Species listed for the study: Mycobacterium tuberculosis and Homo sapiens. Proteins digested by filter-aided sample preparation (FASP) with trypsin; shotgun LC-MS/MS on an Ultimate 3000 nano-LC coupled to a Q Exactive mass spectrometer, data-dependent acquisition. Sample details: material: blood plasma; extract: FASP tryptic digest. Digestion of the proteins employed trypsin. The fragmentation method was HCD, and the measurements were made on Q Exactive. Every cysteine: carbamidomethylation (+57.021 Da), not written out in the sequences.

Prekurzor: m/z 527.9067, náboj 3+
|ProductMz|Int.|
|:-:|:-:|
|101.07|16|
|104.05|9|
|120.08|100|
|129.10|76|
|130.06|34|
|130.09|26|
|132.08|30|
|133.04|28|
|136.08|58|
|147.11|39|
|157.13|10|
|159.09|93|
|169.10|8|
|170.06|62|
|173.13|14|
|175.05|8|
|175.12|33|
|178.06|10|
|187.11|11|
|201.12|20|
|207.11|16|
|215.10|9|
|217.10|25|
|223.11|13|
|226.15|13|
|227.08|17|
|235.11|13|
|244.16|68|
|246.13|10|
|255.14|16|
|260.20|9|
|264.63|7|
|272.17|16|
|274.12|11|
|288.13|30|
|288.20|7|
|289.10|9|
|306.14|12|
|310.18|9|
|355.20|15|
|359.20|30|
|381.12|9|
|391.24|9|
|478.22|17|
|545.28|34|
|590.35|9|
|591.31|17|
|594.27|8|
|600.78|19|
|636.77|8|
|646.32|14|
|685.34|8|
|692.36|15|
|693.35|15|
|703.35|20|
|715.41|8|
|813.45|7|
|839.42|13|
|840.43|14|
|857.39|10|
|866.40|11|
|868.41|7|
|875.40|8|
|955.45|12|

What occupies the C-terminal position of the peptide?
R = arginine.

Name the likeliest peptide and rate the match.
FSAICQGDGTWSPR
How sure: 99%
Also possible: none close

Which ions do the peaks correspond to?
immonium Q = 101.07, immonium F = 120.08, immonium C(cam) = 133.04, immonium W = 159.09, y1 = 175.12, a2 = 207.11, b2-H2O = 217.10, b2 = 235.11, y2-NH3 = 255.14, y4-NH3++ = 264.63, y2 = 272.17, b3-H2O = 288.13, b3 = 306.14, y3 = 359.20, y4 = 545.28, y5 = 646.32, y6-H2O = 685.34, y6 = 703.35, y8-H2O = 857.39, y8 = 875.40

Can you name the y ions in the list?
y1, y2, y3, y4, y5, y6 and y8.

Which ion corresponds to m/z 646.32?
m/z 646.32 is identified as y5, representing the last 5 residues (TWSPR), charge 1+.

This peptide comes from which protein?
C4b-binding protein alpha chain (C4BPA, P04003, Homo sapiens), residues 405 to 418.